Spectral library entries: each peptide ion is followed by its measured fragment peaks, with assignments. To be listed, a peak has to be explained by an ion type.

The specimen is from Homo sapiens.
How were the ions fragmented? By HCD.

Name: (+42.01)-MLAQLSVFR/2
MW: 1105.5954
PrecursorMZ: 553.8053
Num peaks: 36
112.087 1 Imm-R-NH3
120.081 7 Imm-F
146.064 12 a1
157.134 13 int. LA-CO
158.093 6 y1-NH3
159.114 1 int. SV-CO
174.059 9 b1
175.119 26 y1
185.129 15 int. LA
187.108 2 int. SV
200.103 17 int. AQ
201.124 1 int. LS
214.155 2 int. QL-CO
242.149 4 int. QL
247.143 1 int. VF
287.143 95 b2
305.161 14 y2-NH3
313.188 21 int. LAQ
322.188 30 y2
358.180 34 b3
366.214 18 y6-H2O++
404.233 1 y3-NH3
421.255 20 y3
486.236 6 b4
491.263 2 y4-NH3
508.289 88 y4
599.321 4 b5
603.361 3 y5-H2O
621.373 86 y5
731.424 8 y6-H2O
732.408 22 y6-NH3
749.431 100 y6
802.460 1 y7-H2O
803.446 10 y7-NH3
820.468 97 y7
933.554 18 y8
Estimated probability: 99%

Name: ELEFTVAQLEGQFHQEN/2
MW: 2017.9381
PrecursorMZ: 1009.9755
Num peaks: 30
110.072 8 Imm-H
120.081 38 Imm-F
133.060 8 y1
215.139 14 a2
225.123 30 b2-H2O
243.134 31 b2
258.108 7 int. QE
266.125 7 int. HQ
277.119 14 int. EF
354.168 37 b3-H2O
372.180 16 b3
501.239 9 b4-H2O
527.219 52 y4
602.285 36 b5-H2O
620.294 11 b5
674.292 36 y5
701.347 57 b6-H2O
719.348 9 b6
772.392 35 b7-H2O
802.351 11 y6
842.345 14 y7-NH3
859.371 100 y7
918.451 11 b8
970.403 26 y8-H2O
988.410 66 y8
1031.560 11 b9
1101.503 61 y9
1212.527 13 y10-NH3
1229.549 13 y10
1300.597 75 y11
Estimated probability: 99%

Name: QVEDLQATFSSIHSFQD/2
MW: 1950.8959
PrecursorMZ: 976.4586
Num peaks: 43
110.072 19 Imm-H
120.082 19 Imm-F
134.045 5 y1
173.092 4 int. AT
183.113 87 int. SI-H2O
200.140 38 a2
201.124 23 int. SI
210.124 26 b2-H2O
211.108 28 b2-NH3
225.098 26 int. HS
228.135 18 b2
229.118 10 int. VE
242.150 10 int. LQ
244.093 20 y2-H2O
245.077 87 y2-NH3
251.149 5 int. IH
262.104 9 y2
276.135 7 int. FQ
339.167 21 b3-H2O
340.151 23 b3-NH3
344.147 8 int. VED
357.176 26 b3
372.166 8 int. HSF
409.174 11 y3
454.192 45 b4-H2O
455.178 100 b4-NH3
472.203 6 b4
500.229 26 int. HSFQ
567.271 21 b5-H2O
568.262 23 b5-NH3
615.250 11 y5-H2O
616.242 7 y5-NH3
633.263 61 y5
695.341 7 b6-H2O
746.357 8 y6
767.367 9 b7-NH3
920.410 21 y8
1067.470 20 y9
1151.506 7 y10-NH3
1168.530 11 y10
1221.558 9 y11-H2O
1239.574 20 y11
1350.612 12 y12-NH3
Estimated probability: 99%

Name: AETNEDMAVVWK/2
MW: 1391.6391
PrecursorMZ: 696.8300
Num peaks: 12
129.102 96 y1-H2O
130.086 21 y1-NH3
147.113 28 y1
159.092 12 Imm-W
173.092 33 a2
201.087 71 b2
333.192 100 y2
432.261 95 y3
531.329 24 y4
602.371 27 y5
848.432 52 y7
977.481 25 y8
Estimated probability: 90%